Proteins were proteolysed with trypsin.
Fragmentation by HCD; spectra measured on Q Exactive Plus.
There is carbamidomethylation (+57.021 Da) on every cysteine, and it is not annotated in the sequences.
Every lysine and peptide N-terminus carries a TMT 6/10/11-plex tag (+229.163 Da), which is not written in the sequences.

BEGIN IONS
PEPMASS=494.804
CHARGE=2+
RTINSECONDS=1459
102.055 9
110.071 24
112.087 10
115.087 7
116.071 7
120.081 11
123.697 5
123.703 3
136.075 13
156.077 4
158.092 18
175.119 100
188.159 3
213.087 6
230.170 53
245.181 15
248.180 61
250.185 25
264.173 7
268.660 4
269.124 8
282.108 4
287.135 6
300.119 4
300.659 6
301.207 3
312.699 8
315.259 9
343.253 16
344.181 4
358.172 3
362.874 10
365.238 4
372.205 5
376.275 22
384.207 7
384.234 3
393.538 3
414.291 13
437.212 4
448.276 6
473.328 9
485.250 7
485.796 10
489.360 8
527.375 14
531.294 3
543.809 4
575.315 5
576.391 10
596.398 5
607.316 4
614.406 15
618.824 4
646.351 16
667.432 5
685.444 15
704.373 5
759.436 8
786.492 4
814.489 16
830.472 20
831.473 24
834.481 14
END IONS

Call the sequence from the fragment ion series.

At charge 2+, a precursor m/z of 494.804 gives a neutral mass of 987.593 Da.

y series, read from the C-terminus, beginning at water plus a proton (19.018):
y1 175.119: +156.101 = R
y 575.315: +400.196 = a stretch that the mass alone does not identify
y 646.351: +71.036 = A
Step from the last y ion to MH+: 342.25 = L/I with the terminal +229.16

b ions, from the N-terminus, starting at a proton (1.007):
b1 343.253: +342.246 = L/I with the terminal +229.16
b2 414.291: +71.038 = A
b3 527.375: +113.084 = L/I
b4 614.406: +87.031 = S
b5 685.444: +71.038 = A
b6 814.489: +129.045 = E
From the last b ion to the whole peptide (MH+, less water): 156.10 = R

LALSAER matches; calculated mass 987.592 Da. The masses do not tell L from I, so that choice is not read from the ladders.

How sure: almost certain
Ions assigned: imm E (102.055); imm R-NH3 (112.087); y1-NH3 (158.092); y1 (175.119); tag ion (230.170); y2-NH3 (287.135); a1 (315.259); b1 (343.253); y3-NH3 (358.172); b2 (414.291); precursor-H2O²⁺ (485.796); b3 (527.375); y5 (575.315); b4-H2O (596.398); b4 (614.406); y6 (646.351); b5-H2O (667.432); b5 (685.444); a6 (786.492); b6 (814.489)